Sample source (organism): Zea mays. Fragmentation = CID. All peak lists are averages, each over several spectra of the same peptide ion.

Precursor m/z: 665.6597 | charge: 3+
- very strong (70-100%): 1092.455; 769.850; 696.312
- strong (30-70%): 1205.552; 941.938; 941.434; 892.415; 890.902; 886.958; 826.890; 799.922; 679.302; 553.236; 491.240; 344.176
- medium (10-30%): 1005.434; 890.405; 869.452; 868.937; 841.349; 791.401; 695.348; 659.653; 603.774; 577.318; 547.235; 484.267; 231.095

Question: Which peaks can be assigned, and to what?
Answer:
y9: 1092.455
y12^2: 769.850
y11^2: 696.312
y15^2 iso1: 941.938
y10: 1205.552
y14^2: 890.902
internal-TEIF: 491.240
b3: 344.176
y4: 553.236
y15^2: 941.434
y8: 1005.434
precursor-H2O^3: 659.653
internal-TE: 231.095
y7: 890.405

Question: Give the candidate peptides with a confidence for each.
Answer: LTEIFWISDSHLYHAY, secure

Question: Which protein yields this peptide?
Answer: Eukaryotic translation initiation factor 3 subunit A (TIF3A1, Q9XHR2), residues 280 to 295.

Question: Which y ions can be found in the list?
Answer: y4, y7, y8, y9, y10, y11, y12, y14 and y15.

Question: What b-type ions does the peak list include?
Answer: b3.

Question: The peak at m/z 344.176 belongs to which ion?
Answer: m/z 344.176 = b3; the first 3 residues (LTE), charge 1+.